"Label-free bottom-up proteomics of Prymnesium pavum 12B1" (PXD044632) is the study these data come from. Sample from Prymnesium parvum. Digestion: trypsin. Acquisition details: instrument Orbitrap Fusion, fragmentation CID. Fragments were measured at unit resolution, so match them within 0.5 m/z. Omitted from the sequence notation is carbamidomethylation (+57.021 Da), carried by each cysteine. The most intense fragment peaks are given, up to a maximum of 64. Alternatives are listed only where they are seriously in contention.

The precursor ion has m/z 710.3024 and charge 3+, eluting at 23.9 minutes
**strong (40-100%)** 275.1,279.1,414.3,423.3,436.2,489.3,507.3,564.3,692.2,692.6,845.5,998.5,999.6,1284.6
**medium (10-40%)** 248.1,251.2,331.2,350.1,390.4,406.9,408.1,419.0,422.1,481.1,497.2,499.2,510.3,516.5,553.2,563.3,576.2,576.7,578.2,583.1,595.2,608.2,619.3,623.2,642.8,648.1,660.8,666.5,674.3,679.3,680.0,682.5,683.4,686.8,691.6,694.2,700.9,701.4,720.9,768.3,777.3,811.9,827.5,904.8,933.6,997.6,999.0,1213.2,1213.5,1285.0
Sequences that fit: {"AADSSPSHESDEAPTASGDAAR": "60%"}
Neutral mass: 2127.885 Da
What each peak is: 423.3 [y9++], 489.3 [y5], 576.2 [y6], 642.8 [b13++], 682.5 [b14-H2O++], 686.8 [y21+++], 691.6 [b14++], 768.3 [b16-H2O++], 777.3 [b16++], 811.9 [b17-H2O++], 827.5 [y9-H2O], 845.5 [y9], 933.6 [b20-H2O++], 1213.5 [b12], 1284.6 [b13]